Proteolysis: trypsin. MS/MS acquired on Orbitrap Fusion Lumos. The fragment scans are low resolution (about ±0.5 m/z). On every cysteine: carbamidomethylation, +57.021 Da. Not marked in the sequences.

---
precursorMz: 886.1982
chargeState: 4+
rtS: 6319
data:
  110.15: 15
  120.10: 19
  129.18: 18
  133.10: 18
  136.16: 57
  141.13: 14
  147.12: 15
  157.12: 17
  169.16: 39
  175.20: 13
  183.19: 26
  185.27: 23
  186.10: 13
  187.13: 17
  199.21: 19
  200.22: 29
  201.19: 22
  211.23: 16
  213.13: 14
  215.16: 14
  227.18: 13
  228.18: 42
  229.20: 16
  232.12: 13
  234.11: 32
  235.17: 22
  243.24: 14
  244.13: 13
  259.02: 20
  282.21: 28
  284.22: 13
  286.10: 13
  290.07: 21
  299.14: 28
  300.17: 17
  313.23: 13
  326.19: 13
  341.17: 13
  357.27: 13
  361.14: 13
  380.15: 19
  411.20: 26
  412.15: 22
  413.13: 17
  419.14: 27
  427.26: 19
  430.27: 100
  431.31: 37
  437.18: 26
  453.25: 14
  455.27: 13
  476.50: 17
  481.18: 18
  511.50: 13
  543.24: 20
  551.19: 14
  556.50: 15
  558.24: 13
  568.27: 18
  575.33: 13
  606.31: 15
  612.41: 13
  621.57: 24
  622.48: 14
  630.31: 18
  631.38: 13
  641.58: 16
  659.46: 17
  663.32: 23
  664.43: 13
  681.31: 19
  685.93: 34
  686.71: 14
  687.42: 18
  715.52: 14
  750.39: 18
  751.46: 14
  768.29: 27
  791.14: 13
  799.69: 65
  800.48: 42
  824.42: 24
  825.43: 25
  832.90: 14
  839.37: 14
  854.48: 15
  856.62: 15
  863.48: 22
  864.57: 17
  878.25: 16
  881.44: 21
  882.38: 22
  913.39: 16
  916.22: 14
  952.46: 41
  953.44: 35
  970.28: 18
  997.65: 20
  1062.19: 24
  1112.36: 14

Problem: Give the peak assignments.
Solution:
* 147.12 = y(1)
* 234.11 = y(2)
* 430.27 = y(4)
* 543.24 = y(5)
* 630.31 = y(6)
* 824.42 = y(8)
* 799.69 = y(15)++
* 481.18 = b(6)
* 568.27 = b(7)
* 681.31 = b(8)
* 341.17 = b(8)++
* 768.29 = b(9)
* 881.44 = b(10)
* 952.46 = b(11)
* 685.93 = b(14)++
* 663.32 = b(8)-H2O
* 750.39 = y(7)-NH3 or b(9)-H2O
* 110.15 = imm H
* 136.16 = imm Y
* 431.31 = y(4) 13C
* 664.43 = b(8)-H2O 13C

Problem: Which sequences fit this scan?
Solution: AGASGHSISLACEEYALNLPAIESYIGHSIPVSK
Estimated confidence: confident

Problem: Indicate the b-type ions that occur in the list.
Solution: b6, b7, b8, b9, b10, b11 and b14.

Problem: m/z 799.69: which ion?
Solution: Identity of m/z 799.69: y(15)++ - the last 15 residues (PAIESYIGHSIPVSK), charge 2+.